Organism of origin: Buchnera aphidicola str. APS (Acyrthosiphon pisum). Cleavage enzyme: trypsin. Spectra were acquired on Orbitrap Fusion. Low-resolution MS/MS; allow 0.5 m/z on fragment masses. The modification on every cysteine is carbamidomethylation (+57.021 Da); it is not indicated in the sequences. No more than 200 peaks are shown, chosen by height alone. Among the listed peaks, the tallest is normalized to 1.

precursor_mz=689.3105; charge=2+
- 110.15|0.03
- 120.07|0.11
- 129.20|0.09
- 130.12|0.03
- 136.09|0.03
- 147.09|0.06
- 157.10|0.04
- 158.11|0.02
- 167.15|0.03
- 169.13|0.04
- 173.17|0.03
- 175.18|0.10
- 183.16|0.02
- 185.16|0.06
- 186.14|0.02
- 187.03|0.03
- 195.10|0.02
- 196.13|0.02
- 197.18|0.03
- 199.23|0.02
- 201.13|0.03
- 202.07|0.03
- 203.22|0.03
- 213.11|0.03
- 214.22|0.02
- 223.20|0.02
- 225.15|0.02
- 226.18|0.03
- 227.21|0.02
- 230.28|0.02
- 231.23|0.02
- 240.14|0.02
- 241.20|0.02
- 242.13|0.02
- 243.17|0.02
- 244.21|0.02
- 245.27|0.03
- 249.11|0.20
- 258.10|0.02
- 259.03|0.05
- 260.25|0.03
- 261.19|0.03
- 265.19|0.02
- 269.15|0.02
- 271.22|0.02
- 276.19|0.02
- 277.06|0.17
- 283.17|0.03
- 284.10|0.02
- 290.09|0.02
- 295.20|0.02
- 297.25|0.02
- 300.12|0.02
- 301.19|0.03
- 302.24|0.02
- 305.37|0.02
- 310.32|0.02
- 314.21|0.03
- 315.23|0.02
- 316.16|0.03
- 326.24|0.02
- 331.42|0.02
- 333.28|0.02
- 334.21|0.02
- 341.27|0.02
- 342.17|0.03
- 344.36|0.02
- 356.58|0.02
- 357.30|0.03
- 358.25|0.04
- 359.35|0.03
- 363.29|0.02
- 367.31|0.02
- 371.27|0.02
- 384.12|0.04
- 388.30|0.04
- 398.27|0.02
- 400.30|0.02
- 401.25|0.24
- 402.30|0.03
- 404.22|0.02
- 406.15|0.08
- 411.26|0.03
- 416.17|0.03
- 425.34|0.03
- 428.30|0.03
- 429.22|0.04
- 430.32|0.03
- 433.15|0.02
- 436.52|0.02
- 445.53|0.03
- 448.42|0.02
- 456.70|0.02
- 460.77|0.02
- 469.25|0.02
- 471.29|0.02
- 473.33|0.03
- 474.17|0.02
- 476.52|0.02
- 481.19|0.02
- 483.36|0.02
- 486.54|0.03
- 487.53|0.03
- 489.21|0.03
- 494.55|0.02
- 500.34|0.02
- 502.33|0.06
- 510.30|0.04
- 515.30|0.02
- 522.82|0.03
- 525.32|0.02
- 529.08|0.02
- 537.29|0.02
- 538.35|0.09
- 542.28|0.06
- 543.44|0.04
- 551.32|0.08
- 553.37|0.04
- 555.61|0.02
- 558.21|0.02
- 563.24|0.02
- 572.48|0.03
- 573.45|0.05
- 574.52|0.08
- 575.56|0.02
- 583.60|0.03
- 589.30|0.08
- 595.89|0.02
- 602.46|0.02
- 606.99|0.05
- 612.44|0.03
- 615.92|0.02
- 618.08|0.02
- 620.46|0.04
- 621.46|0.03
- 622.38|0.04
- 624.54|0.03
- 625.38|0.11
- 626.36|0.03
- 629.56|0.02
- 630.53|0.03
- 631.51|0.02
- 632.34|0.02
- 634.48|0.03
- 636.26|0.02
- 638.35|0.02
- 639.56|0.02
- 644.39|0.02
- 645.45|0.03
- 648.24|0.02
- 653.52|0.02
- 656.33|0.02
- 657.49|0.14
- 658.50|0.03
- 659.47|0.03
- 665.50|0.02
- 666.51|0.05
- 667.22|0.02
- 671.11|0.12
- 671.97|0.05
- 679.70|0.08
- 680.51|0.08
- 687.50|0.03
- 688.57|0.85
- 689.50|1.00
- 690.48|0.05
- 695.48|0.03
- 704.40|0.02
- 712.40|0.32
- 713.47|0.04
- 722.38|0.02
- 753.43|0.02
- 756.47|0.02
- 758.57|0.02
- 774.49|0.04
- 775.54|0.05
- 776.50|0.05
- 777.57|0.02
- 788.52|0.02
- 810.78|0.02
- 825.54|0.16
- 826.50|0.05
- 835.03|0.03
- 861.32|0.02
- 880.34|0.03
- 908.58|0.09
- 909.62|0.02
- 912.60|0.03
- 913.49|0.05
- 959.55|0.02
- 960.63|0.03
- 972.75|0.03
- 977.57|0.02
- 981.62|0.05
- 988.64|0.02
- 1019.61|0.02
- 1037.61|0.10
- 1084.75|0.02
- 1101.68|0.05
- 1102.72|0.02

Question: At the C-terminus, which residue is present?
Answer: Arginine (R).

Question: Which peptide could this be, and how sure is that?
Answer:
1. FEEM[Oxidation]ISSHPER - 0.99

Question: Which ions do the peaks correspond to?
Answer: 110.15 -> H immonium | 175.18 -> y1 | 249.11 -> a2 | 277.06 -> b2 | 388.30 -> b3-H2O | 401.25 -> y3 | 402.30 -> y3 iso1 | 406.15 -> b3 | 525.32 -> a4 | 538.35 -> y4 | 551.32 -> y9++ | 553.37 -> b4 | 625.38 -> y5 | 626.36 -> y5 iso1 | 712.40 -> y6 | 713.47 -> y6 iso1 | 753.43 -> b6 | 825.54 -> y7 | 826.50 -> y7 iso1 | 1101.68 -> y9 | 1102.72 -> y9 iso1

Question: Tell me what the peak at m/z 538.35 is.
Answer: Peak at m/z 538.35, assigned y4: the last 4 residues (HPER), charge 1+.

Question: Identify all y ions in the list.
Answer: y1, y3, y4, y5, y6, y7 and y9.

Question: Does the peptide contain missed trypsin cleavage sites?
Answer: No missed cleavages.

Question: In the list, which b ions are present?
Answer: b2, b3, b4 and b6.